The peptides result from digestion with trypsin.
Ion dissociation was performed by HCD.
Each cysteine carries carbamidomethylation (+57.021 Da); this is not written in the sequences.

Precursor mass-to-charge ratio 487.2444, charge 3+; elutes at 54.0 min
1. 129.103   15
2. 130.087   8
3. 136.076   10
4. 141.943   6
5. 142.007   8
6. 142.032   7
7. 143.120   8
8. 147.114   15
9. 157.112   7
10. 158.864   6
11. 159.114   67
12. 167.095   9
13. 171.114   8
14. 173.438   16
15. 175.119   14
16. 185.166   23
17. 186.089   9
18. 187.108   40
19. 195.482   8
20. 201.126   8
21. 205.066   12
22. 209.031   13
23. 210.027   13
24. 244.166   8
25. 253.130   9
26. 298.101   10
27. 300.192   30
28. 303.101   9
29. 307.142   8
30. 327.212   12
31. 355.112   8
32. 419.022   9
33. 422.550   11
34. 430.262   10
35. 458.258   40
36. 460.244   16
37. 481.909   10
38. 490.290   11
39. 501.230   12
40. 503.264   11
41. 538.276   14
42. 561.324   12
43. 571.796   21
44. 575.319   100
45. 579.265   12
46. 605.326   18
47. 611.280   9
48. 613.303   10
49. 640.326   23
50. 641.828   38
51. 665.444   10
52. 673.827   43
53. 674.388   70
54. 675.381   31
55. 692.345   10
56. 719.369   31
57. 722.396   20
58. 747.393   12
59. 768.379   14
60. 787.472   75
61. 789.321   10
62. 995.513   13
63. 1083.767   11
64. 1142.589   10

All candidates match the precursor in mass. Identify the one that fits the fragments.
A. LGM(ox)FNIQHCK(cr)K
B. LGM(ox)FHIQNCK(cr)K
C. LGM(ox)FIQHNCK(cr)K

Final answer: A, LGM(ox)FNIQHCK(cr)K. Matched b and y ions per candidate: 11 for A, 7 for B and 7 for C.

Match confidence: 90%
Labelled peaks:
  673.827 y10^2
  641.828 y10-64^2
  640.326 y4
  571.796 y8^2
  129.103 y1-18
  147.114 y1
  768.379 y5
  995.513 y7
  579.265 b5
  503.264 y3
  692.345 b6
  1142.589 y8
  130.087 y1-17
  171.114 b2
  143.120 a2